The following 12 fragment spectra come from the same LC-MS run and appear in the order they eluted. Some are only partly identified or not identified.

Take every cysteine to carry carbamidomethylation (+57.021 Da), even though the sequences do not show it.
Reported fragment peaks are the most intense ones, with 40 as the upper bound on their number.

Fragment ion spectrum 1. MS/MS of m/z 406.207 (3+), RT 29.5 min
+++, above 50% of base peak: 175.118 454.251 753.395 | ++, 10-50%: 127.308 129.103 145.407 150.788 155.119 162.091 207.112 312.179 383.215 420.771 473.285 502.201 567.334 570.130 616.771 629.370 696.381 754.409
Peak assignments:
y1 175.12
y2 312.18
y3 383.22
y4 454.25
y5 567.33
y6 696.38
y7 753.40
a2 207.11
First choice: FSTQGELAAHR (99%)
Modified residues: none; Protein match: Cbb3-type cytochrome c oxidase subunit (ccoP, Q1LLQ6)

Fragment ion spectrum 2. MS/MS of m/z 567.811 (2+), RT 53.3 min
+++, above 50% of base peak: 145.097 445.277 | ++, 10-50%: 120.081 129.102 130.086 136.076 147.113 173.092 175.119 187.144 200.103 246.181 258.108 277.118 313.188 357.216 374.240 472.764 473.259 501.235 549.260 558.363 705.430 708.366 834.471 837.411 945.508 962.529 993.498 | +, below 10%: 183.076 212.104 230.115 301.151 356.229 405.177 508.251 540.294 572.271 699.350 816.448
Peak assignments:
y1 147.11
y2 246.18
y3 374.24
y4 445.28
y5 558.36
y6 705.43
y7 834.47
y8 962.53
b2 173.09
b3 301.15
y1-H2O 129.10
y1-NH3 130.09
y3-H2O 356.23
y3-NH3 357.22
y8-NH3 945.51
y8-H2O^2 472.76
y8-NH3^2 473.26
a2 145.10
internal-QE-CO 230.12
internal-QE 258.11
internal-EF 277.12
internal-IAQ 313.19
internal-QEF 405.18
Imm-F 120.08
First choice: TAQEFIAQVK (99%)
Modified residues: none; Protein match: Extra-cytoplasmic solute receptor protein (bug, Q1LDI3)
Likely interfering peptide: AAGVETVAFDR (2+, m/z 568.29): y1 175.12, b3 200.10, y4 508.25, y6 708.37, y7 837.41, y9 993.50

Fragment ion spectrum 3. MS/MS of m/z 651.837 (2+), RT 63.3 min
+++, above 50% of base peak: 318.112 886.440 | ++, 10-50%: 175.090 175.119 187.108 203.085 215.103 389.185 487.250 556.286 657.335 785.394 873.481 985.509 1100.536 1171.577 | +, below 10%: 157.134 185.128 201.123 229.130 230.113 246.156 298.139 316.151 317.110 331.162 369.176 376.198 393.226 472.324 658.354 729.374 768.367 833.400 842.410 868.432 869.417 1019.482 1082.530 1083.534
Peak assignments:
y8 833.40
y9 1019.48
b2 185.13
b7 785.39
y10-H2O 1100.54
a2 157.13
First choice: AIVWDEASQGVK (70%); or SDNLSQADILAR (15%); or anything else (15%)
More than one peptide fits the precursor and some of the fragments.
Likely interfering peptide: MADVTQTYFAR (2+, m/z 651.81): y1 175.12, b2 203.09, y2 246.16, b3 318.11, y3 393.23, y4 556.29, y5 657.34, y7 886.44, y8 985.51, y10 1171.58

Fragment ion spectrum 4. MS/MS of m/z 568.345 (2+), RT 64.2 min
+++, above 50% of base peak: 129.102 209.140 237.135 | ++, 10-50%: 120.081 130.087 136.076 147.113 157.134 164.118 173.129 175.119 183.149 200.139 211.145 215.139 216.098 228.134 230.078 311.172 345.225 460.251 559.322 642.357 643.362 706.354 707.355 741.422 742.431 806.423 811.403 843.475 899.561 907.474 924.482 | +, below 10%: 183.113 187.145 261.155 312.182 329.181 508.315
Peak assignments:
y1 147.11
y2 261.16
y8 899.56
b2 237.14
y1-H2O 129.10
y1-NH3 130.09
a2 209.14
First choice: HVPLTTLLNK (90%)
Modified residues: none; Protein match: Arsenate reductase or related protein (Glutaredoxin family) (arsC3, Q1LNH2)

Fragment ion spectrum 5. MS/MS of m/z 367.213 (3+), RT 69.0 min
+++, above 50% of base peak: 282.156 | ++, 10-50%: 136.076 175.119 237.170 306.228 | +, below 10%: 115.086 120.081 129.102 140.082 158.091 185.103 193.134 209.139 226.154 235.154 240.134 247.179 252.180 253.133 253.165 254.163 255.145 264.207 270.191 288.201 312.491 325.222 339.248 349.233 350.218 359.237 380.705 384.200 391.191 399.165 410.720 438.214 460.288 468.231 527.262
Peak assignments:
y1 175.12
y2 288.20
y3 359.24
y4 460.29
b2 226.15
b4 527.26
y1-NH3 158.09
y2-H2O 270.19
First choice: KPWDITALR (90%)
Modified residues: none; Protein match: Response regulaotr, CheY family belongs to the phcBSRQ operon that regulates phcA (phcQ, Q1LJ54)

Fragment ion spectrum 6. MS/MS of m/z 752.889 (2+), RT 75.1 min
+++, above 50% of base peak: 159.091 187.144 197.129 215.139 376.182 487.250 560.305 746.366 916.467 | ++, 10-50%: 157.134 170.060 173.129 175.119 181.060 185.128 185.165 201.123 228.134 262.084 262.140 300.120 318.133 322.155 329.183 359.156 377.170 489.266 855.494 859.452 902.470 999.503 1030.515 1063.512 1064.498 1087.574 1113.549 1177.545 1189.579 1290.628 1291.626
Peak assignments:
y2 262.14
y3 376.18
y4 489.27
y5 560.31
y7 746.37
y8 859.45
y9 916.47
y10 1063.51
y11 1177.55
y12 1290.63
b2 215.14
y3-NH3 359.16
y10-CH4SO 999.50
y11-CH4SO 1113.55
b2-H2O 197.13
a2 187.14
internal-AI-CO 157.13
internal-AI 185.13
internal-LN 228.13
internal-NM(+15.99) 262.08
internal-TLN 329.18
y12 13C 1291.63
First choice: ITLNM(+15.99)GLGEAINDK (99%)
Modified residues: oxidation on M5; Protein match: Large ribosomal subunit protein uL5 (rplE, Q1LI49)

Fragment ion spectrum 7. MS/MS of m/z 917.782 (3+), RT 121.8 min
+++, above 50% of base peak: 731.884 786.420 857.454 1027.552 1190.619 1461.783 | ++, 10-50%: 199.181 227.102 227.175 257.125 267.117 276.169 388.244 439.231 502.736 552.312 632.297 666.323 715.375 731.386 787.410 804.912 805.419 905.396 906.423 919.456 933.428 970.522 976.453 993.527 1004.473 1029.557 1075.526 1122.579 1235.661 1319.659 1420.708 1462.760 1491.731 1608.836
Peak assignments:
y3 439.23
y4 552.31
y5 715.38
y6 786.42
y7 857.45
y8 970.52
y9 1027.55
y10 1190.62
y11 1319.66
y12 1420.71
y13 1491.73
b2 276.17
b8 933.43
b9 1004.47
b9^2 502.74
internal-AAN 257.13
First choice: FKQDDEAVAAANATEYGLAAYLYTR (99%)
Modified residues: none; Protein match: Succinate-semialdehyde dehydrogenase I, NADP-dependent (gabD, Q1LDH2)

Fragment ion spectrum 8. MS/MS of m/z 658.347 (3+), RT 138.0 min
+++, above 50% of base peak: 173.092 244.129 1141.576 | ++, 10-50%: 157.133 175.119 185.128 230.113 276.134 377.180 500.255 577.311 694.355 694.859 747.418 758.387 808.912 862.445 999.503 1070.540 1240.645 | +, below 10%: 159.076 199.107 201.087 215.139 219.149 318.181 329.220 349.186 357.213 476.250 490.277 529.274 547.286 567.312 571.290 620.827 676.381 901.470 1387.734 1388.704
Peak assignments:
y1 175.12
y4 490.28
y5 577.31
y6 676.38
y7 747.42
y8 862.45
y9 999.50
y9^2 500.26
y10 1070.54
y11 1141.58
y11^2 571.29
y12 1240.65
y12^2 620.83
y13^2 694.36
y15^2 758.39
y16^2 808.91
b2 173.09
b3 244.13
b4 357.21
a4 329.22
internal-AI-CO 157.13
internal-TG 159.08
internal-AI 185.13
internal-IT 215.14
internal-TGA 230.11
internal-GAF 276.13
internal-AFV 318.18
internal-TGAF 377.18
y13^2 13C 694.86
First choice: TAAITGAFVAAHDAVSAMLR (99%)
Modified residues: none; Protein match: Ribonuclease PH (rph, Q1LQ38)

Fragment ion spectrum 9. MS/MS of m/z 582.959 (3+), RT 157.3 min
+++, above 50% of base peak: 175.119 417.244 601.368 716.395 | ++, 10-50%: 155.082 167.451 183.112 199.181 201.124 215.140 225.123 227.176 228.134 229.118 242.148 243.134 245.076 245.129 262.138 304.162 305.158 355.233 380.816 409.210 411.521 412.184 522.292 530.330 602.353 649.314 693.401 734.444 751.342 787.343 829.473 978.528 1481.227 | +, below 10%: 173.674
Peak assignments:
y1 175.12
y2 304.16
y3 417.24
y4 530.33
y5 601.37
y6 716.40
y7 829.47
b8 787.34
b5-H2O 412.18
internal-LL-CO 199.18
internal-LD-CO 201.12
internal-EL-CO 215.14
internal-EL-H2O 225.12
internal-LL 227.18
internal-LD 229.12
internal-EL 243.13
internal-DE 245.08
First choice: AGTAELDEMLDALLER (99%)
Modified residues: none; Protein match: Regulator of nucleoside diphosphate kinase (rnk, Q1LHP9)

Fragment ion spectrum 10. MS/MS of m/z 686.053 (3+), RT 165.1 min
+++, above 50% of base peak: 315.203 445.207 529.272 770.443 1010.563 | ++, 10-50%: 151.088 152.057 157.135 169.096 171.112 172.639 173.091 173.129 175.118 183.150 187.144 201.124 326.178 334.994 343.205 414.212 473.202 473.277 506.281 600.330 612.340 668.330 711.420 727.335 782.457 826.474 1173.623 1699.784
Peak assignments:
y3 315.20
y6 600.33
y8 770.44
b5 612.34
b6 711.42
b7 782.46
b9 1010.56
b10 1173.62
y2-NH3 201.12
First choice: RNVLEVALDYLAVGIDPAK (90%)
Modified residues: none; Protein match: Tryptophan--tRNA ligase (trpS, Q1LRA0)

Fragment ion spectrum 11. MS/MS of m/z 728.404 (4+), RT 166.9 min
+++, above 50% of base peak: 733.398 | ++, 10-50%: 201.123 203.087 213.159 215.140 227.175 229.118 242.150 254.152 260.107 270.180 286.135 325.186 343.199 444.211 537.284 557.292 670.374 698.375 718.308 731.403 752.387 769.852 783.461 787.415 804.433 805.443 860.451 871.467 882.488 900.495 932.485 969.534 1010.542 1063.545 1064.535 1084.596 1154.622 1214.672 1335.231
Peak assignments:
y5 537.28
y7 733.40
y8 804.43
y9 932.49
y10 1063.55
y15^2 787.42
b4 343.20
b4-H2O 325.19
internal-LGV 270.18
First choice: ALASIPSRDELIAQLLGVMQAPVSGFAR (90%)
Modified residues: none; Protein match: Large ribosomal subunit protein uL10 (rplJ, Q1LI18)

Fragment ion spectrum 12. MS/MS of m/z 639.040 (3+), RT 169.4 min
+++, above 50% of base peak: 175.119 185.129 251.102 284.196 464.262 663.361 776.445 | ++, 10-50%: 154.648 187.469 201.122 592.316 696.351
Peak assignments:
y1 175.12
y4 464.26
y5 592.32
y6 663.36
y7 776.45
b2 185.13
b3 284.20
First choice: LAVIGSSVVALELAQAFAR (90%)
Modified residues: none; Protein match: Mercuric reductase (merA, A0AAI8V071)

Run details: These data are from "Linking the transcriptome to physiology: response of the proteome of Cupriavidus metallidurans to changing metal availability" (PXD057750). Organism of origin: Cupriavidus metallidurans CH34. The sample: medium: Tris-buffered mineral salt medium with sodium gluconate. enzyme=trypsin. Spectra were acquired by HCD fragmentation; the instrument was Orbitrap Exploris 480.